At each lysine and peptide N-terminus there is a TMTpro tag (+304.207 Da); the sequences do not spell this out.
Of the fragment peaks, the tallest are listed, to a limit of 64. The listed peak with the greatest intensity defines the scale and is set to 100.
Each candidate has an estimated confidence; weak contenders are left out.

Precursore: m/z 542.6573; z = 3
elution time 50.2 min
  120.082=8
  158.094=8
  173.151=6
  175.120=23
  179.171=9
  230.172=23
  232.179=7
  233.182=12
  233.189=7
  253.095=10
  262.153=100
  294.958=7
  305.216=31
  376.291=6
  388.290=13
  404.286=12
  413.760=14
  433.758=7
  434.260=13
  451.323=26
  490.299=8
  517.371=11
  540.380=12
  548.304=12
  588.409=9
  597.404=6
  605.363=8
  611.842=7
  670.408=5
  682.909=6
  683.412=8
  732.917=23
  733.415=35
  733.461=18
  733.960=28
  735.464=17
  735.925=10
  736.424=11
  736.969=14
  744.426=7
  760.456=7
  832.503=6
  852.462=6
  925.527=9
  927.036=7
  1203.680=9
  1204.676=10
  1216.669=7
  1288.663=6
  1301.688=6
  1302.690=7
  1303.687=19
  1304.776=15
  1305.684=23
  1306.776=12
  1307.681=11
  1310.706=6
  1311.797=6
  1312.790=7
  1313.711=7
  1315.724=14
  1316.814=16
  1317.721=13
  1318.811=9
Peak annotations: {"175.120": "y1 +R", "262.153": "y2 +S", "433.758": "y5++ +KGD", "611.842": "y9++", "404.286": "b1 +V", "517.371": "b2 +L", "588.409": "b3 +A", "760.456": "b5 +GD", "682.909": "b8++ +KGD", "158.094": "y1-NH3", "1204.676": "y9-H2O", "376.291": "a1", "605.363": "internal-GDK", "305.216": "whole tag", "683.412": "b8++ M+1"}
Proposed peptide: VLAGDKGDSR
Match probability: 0.99
Error: +6.6 ppm
Bond coverage: 6 of 9
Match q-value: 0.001
Protein: TRAF3-interacting protein 1 (Traf3ip1, Q149C2)
Position in protein: 128-137
Precursor neutral mass: 1624.950 Da
Order taken from the database: G4-D5, K6-D8

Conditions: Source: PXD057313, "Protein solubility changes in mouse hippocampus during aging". Origin (species): Mus musculus. Recorded for this sample: run type: fraction series; material: hippocampus; fraction: 6. The peptides result from digestion with trypsin. These are HCD spectra acquired on Orbitrap Exploris 480.